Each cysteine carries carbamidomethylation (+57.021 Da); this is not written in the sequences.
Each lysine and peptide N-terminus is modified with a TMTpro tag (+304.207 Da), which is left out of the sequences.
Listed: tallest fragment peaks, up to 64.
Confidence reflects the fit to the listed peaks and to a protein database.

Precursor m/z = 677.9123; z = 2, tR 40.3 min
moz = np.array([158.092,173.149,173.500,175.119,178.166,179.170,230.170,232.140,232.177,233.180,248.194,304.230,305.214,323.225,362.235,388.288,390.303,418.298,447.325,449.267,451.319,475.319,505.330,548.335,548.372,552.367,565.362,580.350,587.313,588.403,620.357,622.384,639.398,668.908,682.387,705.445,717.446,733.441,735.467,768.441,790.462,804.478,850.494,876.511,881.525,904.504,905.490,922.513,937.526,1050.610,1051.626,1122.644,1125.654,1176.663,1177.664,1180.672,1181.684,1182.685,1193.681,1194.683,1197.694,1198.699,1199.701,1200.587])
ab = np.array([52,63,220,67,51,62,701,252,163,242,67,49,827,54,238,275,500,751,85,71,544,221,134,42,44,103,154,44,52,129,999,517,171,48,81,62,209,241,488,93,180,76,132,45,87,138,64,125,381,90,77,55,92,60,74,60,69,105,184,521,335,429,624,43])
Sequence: ISDLGNK - high; LSDIGNK - very low
Mass alone cannot separate the I and L versions.
Formula: C47[13C]14H105N11[15N]4O18 | Calculated monoisotopic mass: 1353.8113 Da | Error: -0.9 ppm | Intensity explained: 47% | Observed mass: 1353.810 Da | Order not fixed by the main ion series: none
Interpreted peaks for the leading candidate:
- 305.214: tag ion
- 390.303: a1+
- 418.298: b1+
- 451.319: y1+
- 505.330: b2+
- 548.335: y2-NH3+
- 565.362: y2+
- 620.357: b3+
- 622.384: y3+
- 668.908: p-H2O++
- 705.445: a4+
- 733.441: b4+
- 735.467: y4+
- 790.462: b5+
- 850.494: y5+
- 876.511: a6+
- 904.504: b6+
- 937.526: y6+

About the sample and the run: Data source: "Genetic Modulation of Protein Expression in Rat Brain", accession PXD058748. Derived from Rattus norvegicus. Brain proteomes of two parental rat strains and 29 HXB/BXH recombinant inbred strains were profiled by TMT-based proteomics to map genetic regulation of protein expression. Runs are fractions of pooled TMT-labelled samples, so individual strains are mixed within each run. Conditions of this sample: material: whole brain. Digested with trypsin. Mass spectrometer: Orbitrap Fusion. Fragmentation method: HCD.